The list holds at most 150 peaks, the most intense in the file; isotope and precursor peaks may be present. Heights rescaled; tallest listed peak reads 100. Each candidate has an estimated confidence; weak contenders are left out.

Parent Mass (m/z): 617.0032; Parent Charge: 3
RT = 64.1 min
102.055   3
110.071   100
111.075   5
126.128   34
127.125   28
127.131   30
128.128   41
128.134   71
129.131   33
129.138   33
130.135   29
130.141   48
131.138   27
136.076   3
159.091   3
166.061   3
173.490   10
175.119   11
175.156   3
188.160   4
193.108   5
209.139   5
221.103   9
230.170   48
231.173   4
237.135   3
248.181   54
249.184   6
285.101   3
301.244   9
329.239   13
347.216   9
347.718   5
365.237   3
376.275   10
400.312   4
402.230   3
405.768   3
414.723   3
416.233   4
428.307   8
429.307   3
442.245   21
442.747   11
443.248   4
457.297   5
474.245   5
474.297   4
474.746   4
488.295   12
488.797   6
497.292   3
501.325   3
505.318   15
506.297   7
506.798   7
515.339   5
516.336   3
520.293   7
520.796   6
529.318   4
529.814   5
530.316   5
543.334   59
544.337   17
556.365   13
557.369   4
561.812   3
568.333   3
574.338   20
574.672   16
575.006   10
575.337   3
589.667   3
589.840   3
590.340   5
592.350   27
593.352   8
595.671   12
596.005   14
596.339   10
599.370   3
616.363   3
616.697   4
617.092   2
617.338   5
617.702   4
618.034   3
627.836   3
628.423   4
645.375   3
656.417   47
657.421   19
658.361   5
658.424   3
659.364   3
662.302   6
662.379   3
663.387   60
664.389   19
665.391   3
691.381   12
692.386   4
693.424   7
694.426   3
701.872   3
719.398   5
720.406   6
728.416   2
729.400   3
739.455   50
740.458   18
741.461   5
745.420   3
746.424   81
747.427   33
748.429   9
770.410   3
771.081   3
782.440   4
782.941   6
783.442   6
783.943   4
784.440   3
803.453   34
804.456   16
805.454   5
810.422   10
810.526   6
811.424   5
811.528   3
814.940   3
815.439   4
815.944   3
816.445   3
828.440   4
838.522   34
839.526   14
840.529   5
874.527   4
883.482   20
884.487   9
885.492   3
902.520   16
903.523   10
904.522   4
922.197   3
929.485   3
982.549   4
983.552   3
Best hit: (tmt)-VVDLM(ox)VHM(ox)ASK(tmt)E (very high)
PTMs: a TMT 6/10/11-plex tag on the N-terminus, oxidation on M5, oxidation on M8 and a TMT 6/10/11-plex tag on K11; Matched intensity: 77%; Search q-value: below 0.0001; Observed mass: 1847.988 Da; Order taken from the database: K11-E12
Assigned peaks: 110.071: immonium H, 746.424: y5-CH4SO+, 128.134: tag reporter, 663.387: y4+, 543.334: b3+, 739.455: b5-CH4SO+, 230.170: tag ion, 130.141: tag reporter, 656.417: b4+, 128.128: tag reporter, 803.453: b5+, 126.128: tag reporter, 838.522: b6-CH4SO+, 747.427: y5-CH4SO+ M+1, 129.138: tag reporter, 129.131: tag reporter, 127.131: tag reporter, 130.135: tag reporter, 127.125: tag reporter, 131.138: tag reporter, 592.350: y3+, 442.245: y6-CH4SO++, 574.338: y3-H2O+, 883.482: y6-CH4SO+, 657.421: b4+ M+1, 664.389: y4+ M+1, 740.458: b5-CH4SO+ M+1, 544.337: b3+ M+1, 804.456: b5+ M+1, 902.520: b6+, 505.318: y2+, 596.005: prec-CH4SO+++ M+1, 839.526: b6-CH4SO+ M+1, 329.239: b1+, 595.671: prec-CH4SO+++, 488.295: y2-NH3+, 442.747: y6-CH4SO++ M+1, 810.422: y5+, 596.339: prec-CH4SO+++ M+2, 903.523: b6+ M+1, 884.487: y6-CH4SO+ M+1, 301.244: a1+, 748.429: y5-CH4SO+ M+2, 428.307: b2+, 593.352: y3+ M+1, 520.293: b7++, 520.796: b7++ M+1, 111.075: immonium H M+1, 805.454: b5+ M+2, 811.424: y5+ M+1, 474.245: y6++, 209.139: int(VH-CO), 741.461: b5-CH4SO+ M+2, 515.339: a3+, 840.529: b6-CH4SO+ M+2, 628.423: a4+, 982.549: y7-CH4SO+, 874.527: a6+, 231.173: tag ion M+1, 443.248: y6-CH4SO++ M+2, 474.746: y6++ M+1, 904.522: b6+ M+2, 400.312: a2+, 575.337: y3-H2O+ M+1, 665.391: y4+ M+2, 645.375: y4-H2O+, 429.307: b2+ M+1, 102.055: immonium E, 983.552: y7-CH4SO+ M+1, 285.101: int(HM(ox)), 885.492: y6-CH4SO+ M+2, 658.424: b4+ M+2, 516.336: int(ASK(tmt)), 237.135: int(VH)
Likely also present: (tmt)-NLVHIITHGEEK(tmt), 3+, precursor 616.70. Ions: 376.275: y1+, 457.297: b2+, 556.365: b3+, 691.381: y4+, 693.424: b4+, 828.440: y5+, 929.485: y6+

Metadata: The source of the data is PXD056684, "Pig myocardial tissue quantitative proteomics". In terms of species, the sample is from Sus scrofa domesticus. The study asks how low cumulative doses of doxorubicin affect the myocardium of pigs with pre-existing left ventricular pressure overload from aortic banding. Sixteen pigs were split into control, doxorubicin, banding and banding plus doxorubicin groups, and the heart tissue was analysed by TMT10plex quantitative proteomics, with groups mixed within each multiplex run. Recorded for this sample: strain: Large White; material: myocardial tissue. Proteolysis: trypsin. The instrument in this experiment was Orbitrap Fusion; ions were fragmented by HCD.